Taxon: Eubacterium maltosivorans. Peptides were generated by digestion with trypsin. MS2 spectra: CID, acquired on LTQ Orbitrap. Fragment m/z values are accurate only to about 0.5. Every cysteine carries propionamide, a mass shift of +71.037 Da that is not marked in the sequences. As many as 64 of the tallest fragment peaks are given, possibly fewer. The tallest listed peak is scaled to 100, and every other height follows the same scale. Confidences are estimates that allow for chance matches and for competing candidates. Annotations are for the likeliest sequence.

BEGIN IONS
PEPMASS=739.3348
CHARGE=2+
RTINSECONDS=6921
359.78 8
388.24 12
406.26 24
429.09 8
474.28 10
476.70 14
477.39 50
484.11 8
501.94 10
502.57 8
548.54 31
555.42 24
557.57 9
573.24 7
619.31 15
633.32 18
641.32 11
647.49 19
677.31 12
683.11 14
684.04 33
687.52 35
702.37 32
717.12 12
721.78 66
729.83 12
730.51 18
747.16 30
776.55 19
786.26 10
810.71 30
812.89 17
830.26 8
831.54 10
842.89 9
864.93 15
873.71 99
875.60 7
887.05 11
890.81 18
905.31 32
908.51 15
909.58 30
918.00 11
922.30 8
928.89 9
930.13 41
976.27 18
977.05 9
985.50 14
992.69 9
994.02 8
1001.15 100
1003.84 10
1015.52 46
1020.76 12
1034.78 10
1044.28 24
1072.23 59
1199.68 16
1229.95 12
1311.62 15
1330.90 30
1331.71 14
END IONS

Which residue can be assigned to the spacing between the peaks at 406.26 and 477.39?
The gap is 71.13, which matches alanine (A), residue mass 71.04.

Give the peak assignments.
[(406.26, "y3"), (477.39, "y4"), (548.54, "y5"), (647.49, "y6"), (776.55, "y7"), (905.31, "y8"), (619.31, "y11(2+)"), (684.04, "y12(2+)"), (573.24, "b5"), (702.37, "b6"), (831.54, "b7"), (388.24, "y3-H2O"), (484.11, "b4-H2O"), (474.28, "a4"), (730.51, "precursor-H2O(2+)")]

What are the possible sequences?
1) (-17.03)-QENFAEEVAAQMK (prob. 99%)